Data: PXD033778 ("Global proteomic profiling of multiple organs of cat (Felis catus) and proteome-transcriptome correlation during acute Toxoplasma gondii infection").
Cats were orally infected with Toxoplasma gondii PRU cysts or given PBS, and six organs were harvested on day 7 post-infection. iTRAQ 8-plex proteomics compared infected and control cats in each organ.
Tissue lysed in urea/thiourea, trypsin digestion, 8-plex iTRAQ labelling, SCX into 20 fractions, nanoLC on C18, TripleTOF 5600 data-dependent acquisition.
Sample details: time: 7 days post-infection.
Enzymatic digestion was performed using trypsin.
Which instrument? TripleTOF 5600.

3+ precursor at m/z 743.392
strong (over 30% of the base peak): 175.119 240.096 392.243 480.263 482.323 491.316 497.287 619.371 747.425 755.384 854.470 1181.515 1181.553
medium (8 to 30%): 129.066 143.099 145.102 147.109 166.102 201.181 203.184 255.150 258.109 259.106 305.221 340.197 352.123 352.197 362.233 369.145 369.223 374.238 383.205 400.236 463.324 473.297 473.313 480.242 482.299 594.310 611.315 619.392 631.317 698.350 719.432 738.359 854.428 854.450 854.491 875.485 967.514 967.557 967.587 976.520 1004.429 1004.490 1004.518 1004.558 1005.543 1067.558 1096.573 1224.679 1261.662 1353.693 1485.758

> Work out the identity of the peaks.
- 175.119: y1
- 240.096: QE-H2O internal
- 258.109: QE internal
- 383.205: y3-NH3
- 392.243: b1
- 400.236: y3
- 463.324: a2
- 473.297: b2-H2O
- 480.263: y4-NH3
- 491.316: b2
- 497.287: y4
- 594.310: y5-NH3
- 611.315: y5
- 619.371: b3
- 698.350: y6
- 719.432: a4
- 738.359: y7-NH3
- 747.425: b4
- 755.384: y7
- 854.450: y8
- 875.485: b5
- 967.514: y9
- 1004.518: b6
- 1096.573: y10
- 1353.693: y12

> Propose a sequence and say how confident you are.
{"[iTRAQ8plex]-SVQQQEQELVGSNPPQR": 0.99}